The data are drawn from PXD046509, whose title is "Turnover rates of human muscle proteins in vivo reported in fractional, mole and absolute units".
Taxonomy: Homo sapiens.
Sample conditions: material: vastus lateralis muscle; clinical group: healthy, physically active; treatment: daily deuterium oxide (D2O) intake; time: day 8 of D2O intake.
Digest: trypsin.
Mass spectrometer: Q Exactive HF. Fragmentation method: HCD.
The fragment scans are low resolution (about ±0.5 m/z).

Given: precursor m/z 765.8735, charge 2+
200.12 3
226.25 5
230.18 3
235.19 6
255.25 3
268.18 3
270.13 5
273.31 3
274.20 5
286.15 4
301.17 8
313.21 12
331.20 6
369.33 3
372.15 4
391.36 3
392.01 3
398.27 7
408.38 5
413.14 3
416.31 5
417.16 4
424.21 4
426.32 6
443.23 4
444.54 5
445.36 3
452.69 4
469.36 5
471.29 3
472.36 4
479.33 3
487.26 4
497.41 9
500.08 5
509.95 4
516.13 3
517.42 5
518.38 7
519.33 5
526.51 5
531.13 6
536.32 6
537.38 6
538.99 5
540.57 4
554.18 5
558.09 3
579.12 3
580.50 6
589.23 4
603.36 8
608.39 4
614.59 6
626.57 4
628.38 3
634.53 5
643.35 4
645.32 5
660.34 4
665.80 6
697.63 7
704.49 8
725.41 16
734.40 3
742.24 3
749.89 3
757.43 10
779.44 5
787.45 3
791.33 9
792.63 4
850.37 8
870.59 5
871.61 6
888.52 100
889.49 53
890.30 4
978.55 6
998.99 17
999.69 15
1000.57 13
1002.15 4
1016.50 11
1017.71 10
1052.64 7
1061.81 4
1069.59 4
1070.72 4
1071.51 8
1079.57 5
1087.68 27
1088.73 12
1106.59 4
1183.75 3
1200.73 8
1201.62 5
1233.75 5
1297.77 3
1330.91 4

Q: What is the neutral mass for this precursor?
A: 1529.732 Da, the result of (m/z minus 1.00728) times 2.

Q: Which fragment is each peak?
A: 226.25 is y2-H2O | 230.18 is b3 | 301.17 is y3 | 313.21 is b4-H2O | 331.20 is b4 | 416.31 is a5 | 426.32 is b5-H2O | 487.26 is a6 | 497.41 is b6-H2O | 603.36 is y6 | 643.35 is b7 | 704.49 is y7 | 791.33 is y8 | 870.59 is y9-H2O | 888.52 is y9 | 889.49 is y9 isotope | 1016.50 is y10 | 1069.59 is y11-H2O | 1087.68 is y11 | 1088.73 is y11 isotope | 1200.73 is y12 | 1201.62 is y12 isotope

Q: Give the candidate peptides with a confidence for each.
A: GDGTLAQPSTSSQGPK (prob. 99%)

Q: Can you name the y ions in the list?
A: y3, y6, y7, y8, y9, y10, y11 and y12.